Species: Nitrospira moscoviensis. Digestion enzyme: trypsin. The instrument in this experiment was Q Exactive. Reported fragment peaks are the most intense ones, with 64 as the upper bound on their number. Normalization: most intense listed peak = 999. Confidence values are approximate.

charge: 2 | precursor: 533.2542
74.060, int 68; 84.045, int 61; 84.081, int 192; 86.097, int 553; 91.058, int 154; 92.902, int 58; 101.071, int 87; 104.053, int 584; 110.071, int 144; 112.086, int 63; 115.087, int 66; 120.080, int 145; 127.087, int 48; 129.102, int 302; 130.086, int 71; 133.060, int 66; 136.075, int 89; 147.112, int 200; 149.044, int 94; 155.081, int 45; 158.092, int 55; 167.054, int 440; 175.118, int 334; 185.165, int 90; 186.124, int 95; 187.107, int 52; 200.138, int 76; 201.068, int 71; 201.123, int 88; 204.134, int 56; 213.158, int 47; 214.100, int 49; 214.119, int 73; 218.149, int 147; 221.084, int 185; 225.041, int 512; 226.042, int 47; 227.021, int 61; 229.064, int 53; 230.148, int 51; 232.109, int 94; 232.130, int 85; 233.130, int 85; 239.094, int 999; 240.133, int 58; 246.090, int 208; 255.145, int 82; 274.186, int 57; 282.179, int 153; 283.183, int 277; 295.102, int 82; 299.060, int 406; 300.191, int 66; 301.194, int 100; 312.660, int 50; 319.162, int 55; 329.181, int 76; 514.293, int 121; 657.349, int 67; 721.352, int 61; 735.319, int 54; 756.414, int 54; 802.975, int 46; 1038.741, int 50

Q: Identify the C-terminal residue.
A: Lysine [K].

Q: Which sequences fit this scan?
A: MNVM[Oxidation]QVEAK 0.99

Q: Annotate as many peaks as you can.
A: 104.053: imm. M | 129.102: y1-18 | 246.090: b2 | 147.112: y1 | 84.081: imm. K-17 | 218.149: y2 | 201.123: y2-17 | 101.071: imm. Q | 200.138: y2-18 | 329.181: y3-18 | 130.086: y1-17 | 84.045: imm. E-18 | 721.352: y6 | 229.064: b2-17

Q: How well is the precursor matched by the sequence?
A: The calculated value is m/z 533.2570, and the resulting error is -5.3 ppm.